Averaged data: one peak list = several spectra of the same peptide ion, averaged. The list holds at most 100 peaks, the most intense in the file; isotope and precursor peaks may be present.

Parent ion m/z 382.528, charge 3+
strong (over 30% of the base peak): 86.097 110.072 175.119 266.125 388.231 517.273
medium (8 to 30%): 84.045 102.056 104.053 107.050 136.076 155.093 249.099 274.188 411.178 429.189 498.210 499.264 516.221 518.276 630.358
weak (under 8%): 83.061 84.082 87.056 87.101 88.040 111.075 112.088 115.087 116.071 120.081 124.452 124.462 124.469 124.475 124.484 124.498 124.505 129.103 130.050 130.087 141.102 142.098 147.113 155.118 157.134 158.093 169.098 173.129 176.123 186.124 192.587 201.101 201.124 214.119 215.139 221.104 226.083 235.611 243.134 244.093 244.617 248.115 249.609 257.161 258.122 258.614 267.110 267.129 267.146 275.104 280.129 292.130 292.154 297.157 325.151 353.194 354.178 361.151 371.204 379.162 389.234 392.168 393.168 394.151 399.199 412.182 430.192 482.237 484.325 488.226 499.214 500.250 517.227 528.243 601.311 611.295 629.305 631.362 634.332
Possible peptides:
* HQYSLENVR 99%
Molecular formula: C49H76N16O16
Cleavages seen: 7 of 8
From protein: 4-hydroxy-2-oxovalerate aldolase (mhpE, P51020)
Organism: Escherichia coli
Residues whose order the peaks leave open: H1-Q2
Peak annotations: {"175.119": "y1", "274.188": "y2", "388.231": "y3", "517.273": "y4", "630.358": "y5", "266.125": "b2", "429.189": "b3", "516.221": "b4", "258.614": "b4^2", "629.305": "b5", "158.093": "y1-NH3", "257.161": "y2-NH3", "371.204": "y3-NH3", "499.264": "y4-H2O", "500.250": "y4-NH3", "248.115": "b2-H2O", "249.099": "b2-NH3", "411.178": "b3-H2O", "498.210": "b4-H2O", "249.609": "b4-H2O^2", "611.295": "b5-H2O", "488.226": "a4", "601.311": "a5", "173.129": "internal SL-CO", "186.124": "internal NV-CO", "201.124": "internal SL", "214.119": "internal NV", "215.139": "internal LE-CO", "226.083": "internal EN-H2O", "243.134": "internal LE", "244.093": "internal EN", "292.130": "internal QY", "361.151": "internal QYS-H2O", "379.162": "internal QYS", "84.045": "imm. E-H2O", "86.097": "imm. L/I", "87.056": "imm. N", "102.056": "imm. E", "110.072": "imm. H", "112.088": "imm. R-NH3", "136.076": "imm. Y", "87.101": "imm. L/I M+1", "111.075": "imm. H M+1", "176.123": "y1 M+1", "267.129": "b2 M+1", "389.234": "y3 M+1", "412.182": "b3-H2O M+1", "430.192": "b3 M+1", "499.214": "b4-H2O M+1", "517.227": "b4 M+1", "518.276": "y4 M+1", "631.362": "y5 M+1"}

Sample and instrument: Biological source: Escherichia coli. Tandem mass spectra were obtained by HCD.